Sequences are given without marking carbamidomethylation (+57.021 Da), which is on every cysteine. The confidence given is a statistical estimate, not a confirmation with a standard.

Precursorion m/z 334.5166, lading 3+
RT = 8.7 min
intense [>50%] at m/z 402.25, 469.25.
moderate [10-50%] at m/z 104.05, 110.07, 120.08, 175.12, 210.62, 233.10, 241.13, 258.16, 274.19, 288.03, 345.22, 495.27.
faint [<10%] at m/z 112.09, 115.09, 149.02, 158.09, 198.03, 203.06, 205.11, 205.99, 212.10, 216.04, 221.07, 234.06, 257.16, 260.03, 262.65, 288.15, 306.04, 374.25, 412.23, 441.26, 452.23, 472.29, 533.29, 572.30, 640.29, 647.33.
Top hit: TRPNMGAVR
How sure: near certain, 99%
Calculated monoisotopic mass: 1000.5236 Da
Mass error: +4.3 ppm
Protein match: Histone-lysine N-methyltransferase SETDB1 (SETDB1, Q15047)
Protein's organism: Homo sapiens
Observed mass: 1000.528 Da
Residues whose order the peaks leave open: T1-R2
Interpreted peaks:
m/z 402.25: y4
m/z 469.25: b4
m/z 175.12: y1
m/z 104.05: Imm-M
m/z 345.22: y3
m/z 274.19: y2
m/z 241.13: b2-NH3
m/z 258.16: b2
m/z 640.29: b6-NH3
m/z 257.16: y2-NH3
m/z 533.29: y5
m/z 441.26: a4
m/z 112.09: Imm-R-NH3
m/z 212.10: int(PN)
m/z 452.23: b4-NH3
m/z 158.09: y1-NH3
m/z 647.33: y6

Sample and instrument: The sample material stems from Homo sapiens. Experimental condition: strain: U2OS; material: cells; extract: SUMO-modified peptides enriched; method: Q Exactive HF, fractionated; fraction: fraction 6. The sample was digested using trypsin. The data were collected using HCD fragmentation.